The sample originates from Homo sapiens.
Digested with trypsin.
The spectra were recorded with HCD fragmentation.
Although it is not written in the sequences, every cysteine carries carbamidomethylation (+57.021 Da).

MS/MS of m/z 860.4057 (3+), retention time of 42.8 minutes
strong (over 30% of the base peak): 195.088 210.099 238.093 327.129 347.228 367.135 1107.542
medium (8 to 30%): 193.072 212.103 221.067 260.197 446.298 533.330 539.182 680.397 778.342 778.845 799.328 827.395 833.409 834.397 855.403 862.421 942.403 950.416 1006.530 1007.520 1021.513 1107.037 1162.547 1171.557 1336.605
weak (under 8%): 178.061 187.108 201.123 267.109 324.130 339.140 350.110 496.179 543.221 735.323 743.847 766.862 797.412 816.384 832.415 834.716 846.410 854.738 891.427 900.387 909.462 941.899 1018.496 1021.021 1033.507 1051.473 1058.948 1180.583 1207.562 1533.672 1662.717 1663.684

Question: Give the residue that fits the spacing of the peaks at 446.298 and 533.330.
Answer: The spacing comes out at 87.032. That corresponds to serine (S), residue mass 87.032.

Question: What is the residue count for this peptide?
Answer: It contains 23 residues.

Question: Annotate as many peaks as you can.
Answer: y2 260.197, y3 347.228, y4 446.298, y5 533.330, y6 680.397, y8 909.462, y9 1006.530, y11 1180.583, y15++ 834.397, y18++ 1021.021, y20++ 1107.037, y21++ 1171.557, b2 238.093, b3 367.135, b5 539.182, b7 799.328, b17++ 950.416, y21-H2O++ 1162.547, b13-NH3++ 735.323, b14-H2O++ 778.342, b17-NH3++ 941.899, b19-NH3++ 1058.948, a2 210.099, a3 339.140, parent-NH3+++ 854.738, SV internal 187.108, SL internal 201.123, PN internal 212.103, HE internal 267.109, HEG internal 324.130, PND internal 327.129, b14-H2O++ M+1 778.845, b17-NH3++ M+1 942.403, y20++ M+1 1107.542

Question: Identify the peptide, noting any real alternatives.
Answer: [Carbamyl]-GHEGDFLIRDSESSPNDFSVSLK
Confidence: 99%
Next best: none

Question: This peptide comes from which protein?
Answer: SH2/SH3 adapter protein NCK1 (NCK1, P16333), residues 300 to 322.

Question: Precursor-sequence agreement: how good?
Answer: The theoretical m/z is 860.4051, which gives an error of +0.7 ppm.

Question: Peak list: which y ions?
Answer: y2, y3, y4, y5, y6, y8, y9, y11, y15, y18, y20 and y21.